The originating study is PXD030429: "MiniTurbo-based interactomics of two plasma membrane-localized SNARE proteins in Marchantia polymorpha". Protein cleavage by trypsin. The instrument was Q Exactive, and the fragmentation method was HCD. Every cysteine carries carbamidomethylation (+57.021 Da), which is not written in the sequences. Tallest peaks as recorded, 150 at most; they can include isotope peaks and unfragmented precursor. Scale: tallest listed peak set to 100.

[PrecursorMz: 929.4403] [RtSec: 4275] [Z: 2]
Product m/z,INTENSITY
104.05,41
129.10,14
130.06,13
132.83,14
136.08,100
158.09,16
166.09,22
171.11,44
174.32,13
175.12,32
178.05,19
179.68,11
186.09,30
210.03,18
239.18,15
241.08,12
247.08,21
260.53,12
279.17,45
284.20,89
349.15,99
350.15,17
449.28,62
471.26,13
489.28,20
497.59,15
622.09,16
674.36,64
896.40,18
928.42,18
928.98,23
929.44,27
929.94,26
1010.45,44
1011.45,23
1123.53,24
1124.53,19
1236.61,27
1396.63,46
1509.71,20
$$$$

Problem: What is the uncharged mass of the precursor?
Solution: With 1.00728 as the proton mass, (m/z − 1.00728) × 2 = 1856.866 Da.

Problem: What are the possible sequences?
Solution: NAYICLINYEDGEKR
Estimated confidence: high, 99%

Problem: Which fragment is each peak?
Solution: Y immonium 136.08, b3 349.15, y11 1396.63, y8 1010.45, y1 175.12, b2 186.09, prec(2+) 929.44, y10 1236.61, prec(2+) 13C 929.94, y9 1123.53, y8 13C 1011.45, y4 489.28, y12 1509.71, y9 13C 1124.53, y7 896.40, b3 13C 350.15, a2 158.09, y4-18 471.26

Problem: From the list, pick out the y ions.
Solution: y1, y4, y7, y8, y9, y10, y11 and y12.

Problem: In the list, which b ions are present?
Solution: b2 and b3.